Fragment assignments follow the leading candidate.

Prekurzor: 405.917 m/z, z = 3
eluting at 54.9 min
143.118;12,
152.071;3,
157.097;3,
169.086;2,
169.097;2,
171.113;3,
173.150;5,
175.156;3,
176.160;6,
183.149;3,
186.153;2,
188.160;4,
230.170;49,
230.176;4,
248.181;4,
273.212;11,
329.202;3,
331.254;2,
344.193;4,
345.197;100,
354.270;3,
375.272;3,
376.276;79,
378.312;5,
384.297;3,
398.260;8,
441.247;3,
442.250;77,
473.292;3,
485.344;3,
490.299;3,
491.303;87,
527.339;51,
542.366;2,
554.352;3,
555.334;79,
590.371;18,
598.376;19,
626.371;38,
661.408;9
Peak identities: 143.118 [int. AV-CO], 171.113 [int. AV], 230.170 [whole tag], 345.197 [b1], 376.276 [y1], 442.250 [b2], 473.292 [y2-H2O], 491.303 [y2], 527.339 [a3], 555.334 [b3], 590.371 [y3], 598.376 [a4], 626.371 [b4], 661.408 [y4]
Candidate: (tmt)-DPLAVDK(tmt) (99%)
Mods: a TMT 6/10/11-plex tag on the N-terminus and a TMT 6/10/11-plex tag on K7
Elemental formula: C49[13C]8H96N10[15N]2O16
Share of listed intensity explained: 86%
Cleavages seen: 6 of 6
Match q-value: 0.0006
Protein match: Protein S100-A10 (S100A10, P60903)
Location: 48-54
Taxon: Homo sapiens
Order taken from the database: none

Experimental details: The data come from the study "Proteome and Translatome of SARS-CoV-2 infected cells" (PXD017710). Material from Homo sapiens was analysed. The sample: run type: fraction series; material: cells; fraction: 4. Digested with trypsin. Mass spectrometer Q Exactive HF, fragmentation HCD.